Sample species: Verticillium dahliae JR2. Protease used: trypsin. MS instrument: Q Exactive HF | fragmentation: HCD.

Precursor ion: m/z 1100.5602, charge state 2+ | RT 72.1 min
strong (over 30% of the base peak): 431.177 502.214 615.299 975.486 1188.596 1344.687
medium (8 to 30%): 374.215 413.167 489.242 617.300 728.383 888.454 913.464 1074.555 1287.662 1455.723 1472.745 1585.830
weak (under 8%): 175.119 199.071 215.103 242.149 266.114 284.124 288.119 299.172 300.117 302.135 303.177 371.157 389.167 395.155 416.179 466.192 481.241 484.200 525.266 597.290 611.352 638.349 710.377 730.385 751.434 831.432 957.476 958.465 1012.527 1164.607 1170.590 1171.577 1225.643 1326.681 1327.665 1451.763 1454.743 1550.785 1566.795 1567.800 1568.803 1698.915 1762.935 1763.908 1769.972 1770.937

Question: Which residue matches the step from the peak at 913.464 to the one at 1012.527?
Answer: Measured gap 99.063 versus residue mass 99.068: a match to valine (V).

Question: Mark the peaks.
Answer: {"y1": 175.119, "y2": 303.177, "y3": 374.215, "y4": 489.242, "y5": 617.300, "y6": 730.385, "y7": 831.432, "y8": 888.454, "y9": 975.486, "y10": 1074.555, "y11": 1188.596, "y12": 1287.662, "y13": 1344.687, "y14": 1472.745, "y15": 1585.830, "y16": 1698.915, "b2": 215.103, "b3": 302.135, "b4": 431.177, "b5": 502.214, "b6": 615.299, "b7": 728.383, "b9": 913.464, "b10": 1012.527, "b12": 1225.643, "y9-H2O": 957.476, "y9-NH3": 958.465, "y11-H2O": 1170.590, "y11-NH3": 1171.577, "y13-H2O": 1326.681, "y13-NH3": 1327.665, "y14-H2O": 1454.743, "y14-NH3": 1455.723, "y15-NH3": 1568.803, "b3-H2O": 284.124, "b4-H2O": 413.167, "b5-H2O": 484.200, "b6-H2O": 597.290, "b7-H2O": 710.377, "b16-NH3": 1566.795, "internal LQ": 242.149, "internal SEA": 288.119, "internal LQG": 299.172, "internal TSEA": 389.167, "b16-NH3 iso1": 1567.800}

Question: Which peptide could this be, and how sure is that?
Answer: (ac)-ATSEAILQGVNVSGTIQDAQR
How sure: secure, 99%